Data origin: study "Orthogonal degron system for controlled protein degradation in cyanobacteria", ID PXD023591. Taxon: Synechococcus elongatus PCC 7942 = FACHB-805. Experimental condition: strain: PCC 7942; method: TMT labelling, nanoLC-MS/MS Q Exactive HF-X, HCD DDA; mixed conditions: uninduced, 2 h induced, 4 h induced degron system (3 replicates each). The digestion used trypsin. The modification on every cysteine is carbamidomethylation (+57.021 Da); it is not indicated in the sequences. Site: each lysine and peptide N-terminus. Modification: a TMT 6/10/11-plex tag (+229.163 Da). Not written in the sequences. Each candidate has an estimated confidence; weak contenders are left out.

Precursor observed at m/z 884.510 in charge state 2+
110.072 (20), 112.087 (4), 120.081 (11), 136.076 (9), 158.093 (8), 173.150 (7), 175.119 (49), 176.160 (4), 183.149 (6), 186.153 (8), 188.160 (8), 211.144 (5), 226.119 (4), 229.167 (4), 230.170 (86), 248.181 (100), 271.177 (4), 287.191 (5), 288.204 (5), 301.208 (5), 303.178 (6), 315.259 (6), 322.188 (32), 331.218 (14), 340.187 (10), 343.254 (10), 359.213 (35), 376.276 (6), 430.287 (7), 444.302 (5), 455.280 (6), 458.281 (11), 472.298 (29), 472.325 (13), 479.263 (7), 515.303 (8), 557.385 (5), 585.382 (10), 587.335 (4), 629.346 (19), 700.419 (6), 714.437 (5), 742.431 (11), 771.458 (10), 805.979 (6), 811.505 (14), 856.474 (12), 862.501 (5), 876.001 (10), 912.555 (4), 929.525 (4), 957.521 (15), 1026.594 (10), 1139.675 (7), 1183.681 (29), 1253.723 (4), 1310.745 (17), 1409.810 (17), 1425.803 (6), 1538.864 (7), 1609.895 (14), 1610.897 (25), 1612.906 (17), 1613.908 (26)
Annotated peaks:
175.119  y1 +R
288.204  y2 +I
472.325  y4 +LA
811.505  y7 +PLE
912.555  y8 +T
1026.594  y9 +N
1139.675  y10 +I
1253.723  y11 +N
1310.745  y12 +G
359.213  b1 +E
458.281  b2 +V
515.303  b3 +G
629.346  b4 +N
742.431  b5 +I
856.474  b6 +N
957.521  b7 +T
158.093  y1-17
271.177  y2-17
331.218  a1
430.287  a2
714.437  a5
929.525  a7
876.001  parent-17^2
340.187  PLE internal
112.087  immonium R-17
230.170  intact tag
Peptide call: EVGNINTPLELAIR
Chance of being right: 99%
Mods: only the fixed ones; Intensity explained: 44%; Backbone bonds with an ion: 10 of 13; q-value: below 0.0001; From protein: Probable phosphoketolase (Synpcc7942_2080, Q31LF9); Taxon: Synechococcus elongatus; Neutral mass: 1767.005 Da; Stretches of unproven order: P8-E10, L11-A12